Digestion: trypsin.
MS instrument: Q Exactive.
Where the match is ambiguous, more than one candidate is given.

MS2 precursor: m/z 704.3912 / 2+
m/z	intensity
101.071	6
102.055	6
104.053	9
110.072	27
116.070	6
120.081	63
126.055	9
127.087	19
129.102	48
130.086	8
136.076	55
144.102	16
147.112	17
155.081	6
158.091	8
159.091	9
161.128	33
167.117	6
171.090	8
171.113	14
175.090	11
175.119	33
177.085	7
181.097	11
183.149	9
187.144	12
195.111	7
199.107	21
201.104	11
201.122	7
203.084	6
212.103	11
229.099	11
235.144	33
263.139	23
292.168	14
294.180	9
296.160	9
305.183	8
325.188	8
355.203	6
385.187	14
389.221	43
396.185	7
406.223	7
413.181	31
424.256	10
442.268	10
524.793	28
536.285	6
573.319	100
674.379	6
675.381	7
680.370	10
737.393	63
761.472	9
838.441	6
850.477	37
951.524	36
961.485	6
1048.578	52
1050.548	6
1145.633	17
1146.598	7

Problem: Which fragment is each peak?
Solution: 175.119: y1+ +R; 680.370: y6+; 737.393: y7+ +G; 850.477: y8+ +I; 951.524: y9+ +T; 1048.578: y10+ +P; 524.793: y10++; 1145.633: y11+ +P; 573.319: y11++; 263.139: b2+ +VY; 158.091: y1-NH3+; 235.144: a2+; 167.117: int(PP-CO); 171.113: int(IG); 181.097: int(PT-H2O); 195.111: int(PP); 199.107: int(PT); 296.160: int(PPT); 136.076: immonium Y

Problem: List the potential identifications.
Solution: VYPPTIGGYTAIR (prob. 90%)

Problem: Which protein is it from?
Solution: CBM-cenC domain-containing protein (NCU09498, Q7S1H3), residues 298 to 310.

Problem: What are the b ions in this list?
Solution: b2.